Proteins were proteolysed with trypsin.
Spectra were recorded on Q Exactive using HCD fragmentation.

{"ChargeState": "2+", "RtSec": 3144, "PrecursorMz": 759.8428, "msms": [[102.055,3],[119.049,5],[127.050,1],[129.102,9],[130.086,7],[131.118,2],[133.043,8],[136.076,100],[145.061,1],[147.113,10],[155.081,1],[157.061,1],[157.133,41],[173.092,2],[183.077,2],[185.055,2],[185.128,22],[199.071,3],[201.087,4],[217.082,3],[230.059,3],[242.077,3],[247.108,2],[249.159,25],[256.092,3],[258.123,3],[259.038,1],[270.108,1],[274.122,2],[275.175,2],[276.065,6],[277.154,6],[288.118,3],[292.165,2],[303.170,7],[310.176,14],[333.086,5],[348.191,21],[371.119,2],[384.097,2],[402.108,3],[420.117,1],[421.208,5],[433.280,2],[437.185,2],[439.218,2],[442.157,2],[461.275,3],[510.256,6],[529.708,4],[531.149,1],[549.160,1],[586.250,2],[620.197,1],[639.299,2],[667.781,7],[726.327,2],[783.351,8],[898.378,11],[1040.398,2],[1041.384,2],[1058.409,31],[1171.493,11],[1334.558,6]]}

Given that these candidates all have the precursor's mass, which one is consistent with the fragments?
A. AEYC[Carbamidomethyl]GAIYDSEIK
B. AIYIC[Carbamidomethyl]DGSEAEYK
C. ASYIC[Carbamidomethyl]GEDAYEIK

B
In terms of matched b and y ions, the counts are 2 for A, 17 for B and 1 for C.

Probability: 99%
Fragment ions: 147.113 y1; 310.176 y2; 439.218 y3; 510.256 y4; 639.299 y5; 726.327 y6; 783.351 y7; 898.378 y8; 1058.409 y9; 529.708 y9++; 1171.493 y10; 586.250 y10++; 1334.558 y11; 667.781 y11++; 185.128 b2; 348.191 b3; 461.275 b4; 129.102 y1-H2O; 130.086 y1-NH3; 292.165 y2-H2O; 421.208 y3-H2O; 1040.398 y9-H2O; 1041.384 y9-NH3; 157.133 a2; 433.280 a4; 127.050 int GS-H2O; 145.061 int GS; 173.092 int EA-CO; 183.077 int EA-H2O; 199.071 int SE-H2O; 201.087 int EA; 217.082 int SE; 249.159 int IY-CO; 270.108 int SEA-H2O; 274.122 int IC[Carbamidomethyl]; 276.065 int C[Carbamidomethyl]D; 277.154 int IY; 288.118 int SEA; 333.086 int C[Carbamidomethyl]DG; 420.117 int C[Carbamidomethyl]DGS; 437.185 int YIC[Carbamidomethyl]; 102.055 Imm-E; 133.043 Imm-C(cam); 136.076 Imm-Y